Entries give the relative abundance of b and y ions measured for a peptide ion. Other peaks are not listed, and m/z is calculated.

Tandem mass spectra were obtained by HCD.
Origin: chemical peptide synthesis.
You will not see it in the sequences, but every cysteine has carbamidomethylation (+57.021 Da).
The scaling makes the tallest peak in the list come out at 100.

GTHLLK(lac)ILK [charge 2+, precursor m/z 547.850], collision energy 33
147.113 : 100 <y1>
159.076 : 5 <b2>
260.197 : 25 <y2>
296.135 : 41 <b3>
361.713 : 11 <b6^2+>
373.281 : 11 <y3>
409.219 : 24 <b4>
468.816 : 64 <y7^2+>
519.340 : 4 <y8^2+>
522.303 : 15 <b5>
573.397 : 16 <y4>
686.481 : 40 <y5>
722.420 : 28 <b6>
799.565 : 50 <y6>
835.504 : 17 <b7>
936.624 : 11 <y7>

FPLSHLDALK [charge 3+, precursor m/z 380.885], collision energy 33
147.113 : 100 <y1>
245.128 : 12 <b2>
260.197 : 33 <y2>
331.234 : 32 <y3>
348.706 : 51 <y6^2+>
392.222 : 40 <y7^2+>
445.245 : 6 <b4>
446.261 : 44 <y4>
448.764 : 28 <y8^2+>
497.290 : 9 <y9^2+>
559.345 : 59 <y5>
696.404 : 19 <y6>
783.436 : 55 <y7>
896.520 : 20 <y8>

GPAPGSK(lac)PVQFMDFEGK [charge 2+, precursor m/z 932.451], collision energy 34
147.113 : 17 <y1>
155.081 : 63 <b2>
204.134 : 25 <y2>
226.119 : 20 <b3>
333.177 : 7 <y3>
480.245 : 17 <y4>
595.272 : 14 <y5>
667.341 : 8 <b7>
726.313 : 16 <y6>
819.895 : 37 <y14^2+>
873.381 : 22 <y7>
1001.440 : 9 <y8>
1197.561 : 100 <y10>
1397.677 : 12 <y11>
1541.730 : 12 <y13>
1638.783 : 11 <y14>

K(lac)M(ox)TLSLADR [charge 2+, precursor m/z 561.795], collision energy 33
175.119 : 27 <y1>
290.146 : 5 <y2>
348.159 : 21 <b2>
361.183 : 8 <y3>
449.206 : 9 <b3>
474.267 : 8 <y4>
561.299 : 38 <y5>
562.291 : 15 <b4>
649.323 : 1 <b5>
674.383 : 25 <y6>
775.431 : 100 <y7>
922.466 : 17 <y8>

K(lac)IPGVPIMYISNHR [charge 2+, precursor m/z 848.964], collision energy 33
175.119 : 67 <y1>
312.178 : 14 <y2>
314.207 : 28 <b2>
565.792 : 19 <y9^2+>
789.400 : 44 <y6>
920.441 : 28 <y7>
1130.578 : 100 <y9>
1383.720 : 44 <y12>
1385.750 : 90 <b12>

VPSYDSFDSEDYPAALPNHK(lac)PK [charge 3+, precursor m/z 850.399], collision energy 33
147.113 : 10 <y1>
197.128 : 11 <b2>
244.166 : 16 <y2>
284.160 : 5 <b3>
348.195 : 2 <y5^2+>
396.722 : 20 <y6^2+>
444.282 : 15 <y3>
453.264 : 4 <y7^2+>
488.782 : 3 <y8^2+>
562.251 : 7 <b5>
572.827 : 31 <y10^2+>
581.341 : 7 <y4>
649.283 : 4 <b6>
654.359 : 4 <y11^2+>
695.383 : 4 <y5>
776.394 : 3 <y13^2+>
792.436 : 100 <y6>
796.351 : 4 <b7>
819.910 : 3 <y14^2+>
877.423 : 3 <y15^2+>
905.520 : 19 <y7>
911.378 : 17 <b8>
950.957 : 2 <y16^2+>
976.557 : 20 <y8>
998.410 : 4 <b9>
1047.595 : 22 <y9>
1051.987 : 3 <y18^2+>
1127.453 : 4 <b10>
1144.647 : 61 <y10>
1177.035 : 3 <y20^2+>
1242.480 : 44 <b11>
1307.711 : 5 <y11>
1405.543 : 11 <b12>
1422.738 : 3 <y12>

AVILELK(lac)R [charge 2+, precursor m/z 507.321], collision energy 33
171.113 : 43 <b2>
175.119 : 21 <y1>
284.197 : 16 <b3>
365.727 : 3 <y5^2+>
375.235 : 8 <y2>
397.281 : 2 <b4>
422.269 : 1 <y6^2+>
488.319 : 29 <y3>
526.324 : 1 <b5>
617.362 : 81 <y4>
730.446 : 100 <y5>
843.530 : 69 <y6>

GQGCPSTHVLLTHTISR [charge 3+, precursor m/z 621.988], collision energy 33
175.119 : 29 <y1>
186.087 : 63 <b2>
243.109 : 24 <b3>
262.151 : 5 <y2>
307.174 : 8 <y5^2+>
375.235 : 5 <y3>
403.139 : 5 <b4>
414.240 : 4 <y7^2+>
476.283 : 25 <y4>
588.846 : 14 <y10^2+>
613.342 : 26 <y5>
639.370 : 11 <y11^2+>
682.886 : 8 <y12^2+>
714.389 : 46 <y6>
731.412 : 100 <y13^2+>
811.428 : 6 <y14^2+>
827.473 : 39 <y7>
839.938 : 52 <y15^2+>
940.557 : 80 <y8>
1039.626 : 41 <y9>
1176.685 : 18 <y10>
1277.732 : 5 <y11>
1461.817 : 8 <y13>

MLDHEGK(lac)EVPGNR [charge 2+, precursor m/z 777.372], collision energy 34
175.119 : 20 <y1>
245.132 : 4 <b2>
346.183 : 5 <y3>
443.236 : 100 <y4>
497.218 : 15 <b4>
542.305 : 18 <y5>
597.797 : 48 <y10^2+>
626.260 : 19 <b5>
655.310 : 18 <y11^2+>
671.347 : 22 <y6>
683.282 : 7 <b6>
711.852 : 7 <y12^2+>
871.463 : 11 <y7>
883.398 : 12 <b7>
928.485 : 95 <y8>
1012.440 : 24 <b8>
1057.527 : 68 <y9>
1111.509 : 20 <b9>
1194.586 : 16 <y10>
1309.613 : 16 <y11>